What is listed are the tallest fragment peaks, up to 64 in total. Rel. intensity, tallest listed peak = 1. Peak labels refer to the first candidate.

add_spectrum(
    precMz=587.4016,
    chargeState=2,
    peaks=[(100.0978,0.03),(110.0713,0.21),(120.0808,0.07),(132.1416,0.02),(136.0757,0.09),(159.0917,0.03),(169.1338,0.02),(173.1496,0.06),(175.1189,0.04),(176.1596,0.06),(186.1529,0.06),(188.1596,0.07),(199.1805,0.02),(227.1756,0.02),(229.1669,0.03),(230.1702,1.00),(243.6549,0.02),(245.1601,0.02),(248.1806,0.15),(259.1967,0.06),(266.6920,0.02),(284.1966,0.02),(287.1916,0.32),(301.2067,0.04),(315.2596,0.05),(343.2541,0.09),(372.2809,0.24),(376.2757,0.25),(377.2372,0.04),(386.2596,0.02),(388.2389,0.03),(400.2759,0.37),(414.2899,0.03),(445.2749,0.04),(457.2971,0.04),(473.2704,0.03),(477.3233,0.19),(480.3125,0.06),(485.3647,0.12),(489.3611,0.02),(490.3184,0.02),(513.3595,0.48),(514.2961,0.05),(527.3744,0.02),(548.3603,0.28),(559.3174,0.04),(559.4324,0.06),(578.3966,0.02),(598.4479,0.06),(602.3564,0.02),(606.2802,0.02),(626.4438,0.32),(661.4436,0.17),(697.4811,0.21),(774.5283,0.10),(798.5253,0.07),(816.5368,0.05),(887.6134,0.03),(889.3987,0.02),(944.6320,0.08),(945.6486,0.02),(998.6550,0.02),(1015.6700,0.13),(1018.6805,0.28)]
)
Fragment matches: 376.2757 = y(1), 477.3233 = y(2), 548.3603 = y(3), 661.4436 = y(4), 774.5283 = y(5), 887.6134 = y(6), 287.1916 = b(1), 400.2759 = b(2), 513.3595 = b(3), 626.4438 = b(4), 697.4811 = b(5), 798.5253 = b(6), 259.1967 = a(1), 372.2809 = a(2), 485.3647 = a(3), 598.4479 = a(4), 578.3966 = precursor-H2O++, 199.1805 = internal LL-CO, 227.1756 = internal LL, 230.1702 = intact tag
Proposed sequence: (tmt)-GLLLATK(tmt), almost certain
Modified residues: a TMT 6/10/11-plex tag on the N-terminus and a TMT 6/10/11-plex tag on K7
Chemical formula: C49[13C]8H102N10[15N]2O13
Theoretical neutral mass: 1172.7898 Da
Intensity explained: 65%
Backbone bonds with an ion: 6 of 6
Source protein: E3 ubiquitin-protein ligase BRE1B (RNF40, O75150)
Position in protein: 414-420
Protein's organism: Homo sapiens
Stretches of unproven order: none

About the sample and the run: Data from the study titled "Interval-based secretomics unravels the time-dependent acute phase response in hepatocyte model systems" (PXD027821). Material from Homo sapiens was analysed. The proteins underwent trypsin digestion. Acquisition instrument: Q Exactive.